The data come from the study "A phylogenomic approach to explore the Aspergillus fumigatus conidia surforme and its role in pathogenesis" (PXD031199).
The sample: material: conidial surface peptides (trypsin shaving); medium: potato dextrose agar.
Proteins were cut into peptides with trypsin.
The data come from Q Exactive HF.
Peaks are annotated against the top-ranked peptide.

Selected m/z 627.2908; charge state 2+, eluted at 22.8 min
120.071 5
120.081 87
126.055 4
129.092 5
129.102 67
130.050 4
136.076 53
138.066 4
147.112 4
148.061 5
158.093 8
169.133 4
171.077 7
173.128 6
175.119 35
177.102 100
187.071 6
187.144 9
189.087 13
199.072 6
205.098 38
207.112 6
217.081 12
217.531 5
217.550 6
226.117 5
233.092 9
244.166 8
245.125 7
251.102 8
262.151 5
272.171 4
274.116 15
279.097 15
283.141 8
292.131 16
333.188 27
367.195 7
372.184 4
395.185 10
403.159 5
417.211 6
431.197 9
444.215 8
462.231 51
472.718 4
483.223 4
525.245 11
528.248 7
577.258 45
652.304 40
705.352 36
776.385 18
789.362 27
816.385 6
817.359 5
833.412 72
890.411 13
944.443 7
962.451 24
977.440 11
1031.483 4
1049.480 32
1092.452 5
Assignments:
y1 175.119
y2 262.151
y3 333.188
y4 462.231
y5 577.258
y6 705.352
y7 776.385
y8 833.412
y8(2+) 417.211
y9 962.451
y10 1049.480
y10(2+) 525.245
b2 205.098
b3 292.131
y1-17 158.093
y2-17 245.125
y4-18 444.215
y8-17 816.385
y9-18 944.443
y10-18 1031.483
b3-18 274.116
b4-18 403.159
a2 177.102
int EG 187.071
int SE-28 189.087
int SE-18 199.072
int SE 217.081
F immonium 120.081
What it could be:
  GFSEGAKDEASR | near certain, 99%
Theoretical neutral mass: 1252.5684 Da; Matched intensity: 64%; Neutral mass: 1252.567 Da; Specificity: one end was not made by the enzyme; Order taken from the database: G1-F2